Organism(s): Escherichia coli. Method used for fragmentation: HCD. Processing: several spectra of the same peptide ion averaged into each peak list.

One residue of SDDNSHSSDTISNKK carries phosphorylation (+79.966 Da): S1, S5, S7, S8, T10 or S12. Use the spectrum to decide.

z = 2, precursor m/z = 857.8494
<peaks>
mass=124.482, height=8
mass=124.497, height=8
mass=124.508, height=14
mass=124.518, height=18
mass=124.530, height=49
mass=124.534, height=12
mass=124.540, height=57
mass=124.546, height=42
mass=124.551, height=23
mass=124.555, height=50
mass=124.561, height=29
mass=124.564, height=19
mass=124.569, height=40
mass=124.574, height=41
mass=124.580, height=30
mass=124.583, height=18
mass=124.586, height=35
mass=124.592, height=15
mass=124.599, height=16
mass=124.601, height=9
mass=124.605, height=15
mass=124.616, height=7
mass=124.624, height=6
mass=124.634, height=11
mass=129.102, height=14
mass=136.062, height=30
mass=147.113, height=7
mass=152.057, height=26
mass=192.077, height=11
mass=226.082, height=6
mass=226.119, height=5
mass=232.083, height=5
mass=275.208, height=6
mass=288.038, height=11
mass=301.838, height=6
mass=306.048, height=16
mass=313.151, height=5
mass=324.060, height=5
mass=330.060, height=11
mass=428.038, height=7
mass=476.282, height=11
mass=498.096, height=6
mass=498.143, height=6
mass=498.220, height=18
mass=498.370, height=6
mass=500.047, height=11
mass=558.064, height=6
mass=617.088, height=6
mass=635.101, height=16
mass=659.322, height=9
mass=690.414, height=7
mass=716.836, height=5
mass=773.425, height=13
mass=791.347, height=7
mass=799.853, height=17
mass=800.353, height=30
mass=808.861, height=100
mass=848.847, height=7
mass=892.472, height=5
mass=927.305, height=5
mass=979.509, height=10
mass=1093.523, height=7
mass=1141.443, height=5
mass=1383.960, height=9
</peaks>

So it is S1: S(ph)DDNSHSSDTISNKK. The observation of y12^2 at 659.322 and y13^2 at 716.836 is consistent with S1 and inconsistent with S5. Agreement with y12^2 at 659.322, y13^2 at 716.836 and y9 at 979.509 is found for S1 but not for S7. y12^2 at 659.322, y8 at 892.472 and y9 at 979.509: consistent with S1, not with S8.

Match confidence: firm, 98%
Fragment matches:
mz,ion
129.10,y1-18
147.11,y1
275.21,y2
476.28,y4
659.32,y12^2
690.41,y6
716.84,y13^2
808.86,precursor-98^2
848.85,precursor-18^2
892.47,y8
927.31,b9-98
979.51,y9
1141.44,b11-98